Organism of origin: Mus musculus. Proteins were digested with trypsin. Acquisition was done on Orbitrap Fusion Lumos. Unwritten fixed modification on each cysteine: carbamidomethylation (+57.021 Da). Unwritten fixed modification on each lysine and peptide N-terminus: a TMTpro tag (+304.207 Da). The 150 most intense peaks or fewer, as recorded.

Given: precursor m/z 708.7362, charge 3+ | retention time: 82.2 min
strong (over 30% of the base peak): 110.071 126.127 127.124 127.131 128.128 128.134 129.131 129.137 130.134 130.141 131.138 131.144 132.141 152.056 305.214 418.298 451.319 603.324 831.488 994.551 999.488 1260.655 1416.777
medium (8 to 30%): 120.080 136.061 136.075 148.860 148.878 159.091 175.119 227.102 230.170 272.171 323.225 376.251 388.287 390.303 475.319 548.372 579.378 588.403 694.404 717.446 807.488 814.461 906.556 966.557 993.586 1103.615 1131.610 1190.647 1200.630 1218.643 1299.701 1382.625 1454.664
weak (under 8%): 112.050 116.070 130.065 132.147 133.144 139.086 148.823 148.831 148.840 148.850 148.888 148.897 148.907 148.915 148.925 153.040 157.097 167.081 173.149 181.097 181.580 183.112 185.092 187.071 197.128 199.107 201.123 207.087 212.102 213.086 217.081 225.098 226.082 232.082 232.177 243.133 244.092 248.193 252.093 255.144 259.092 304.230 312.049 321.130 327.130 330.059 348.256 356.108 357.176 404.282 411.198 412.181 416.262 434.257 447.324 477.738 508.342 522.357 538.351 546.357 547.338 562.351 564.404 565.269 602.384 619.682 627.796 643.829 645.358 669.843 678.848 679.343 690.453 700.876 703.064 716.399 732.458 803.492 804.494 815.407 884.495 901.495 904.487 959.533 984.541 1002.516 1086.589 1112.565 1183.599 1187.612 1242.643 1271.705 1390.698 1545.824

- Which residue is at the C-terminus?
  K, that is, lysine.

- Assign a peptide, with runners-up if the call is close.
  AVLENYHSVLDQK - 0.99

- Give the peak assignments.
  130.13 tag reporter, 129.13 tag reporter, 128.13 tag reporter, 130.14 tag reporter, 126.13 tag reporter, 129.14 tag reporter, 451.32 y(1), 131.14 tag reporter, 132.14 tag reporter, 131.14 tag reporter, 831.49 b(5), 127.13 tag reporter, 128.13 tag reporter, 994.55 b(6), 127.12 tag reporter, 110.07 immonium H, 305.21 whole tag, 1200.63 b(8)-H2O, 694.40 y(3), 717.45 b(4), 136.08 immonium Y, 807.49 y(4), 475.32 b(2), 579.38 y(2), 1218.64 b(8), 588.40 b(3), 966.56 a(6), 1131.61 b(7), 376.25 b(1), 993.59 y(6), 906.56 y(5), 814.46 b(5)-NH3, 1299.70 b(9)-H2O, 1190.65 a(8), 1103.62 a(7), 1545.82 b(11), 562.35 y(2)-NH3, 348.26 a(1), 447.32 a(2), 357.18 int. LEN, 703.06 precursor-NH3³⁺, 133.14 tag reporter, 132.15 tag reporter, 803.49 a(5)

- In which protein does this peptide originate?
  Beta-glucuronidase (Gusb, P12265), residues 560 to 572.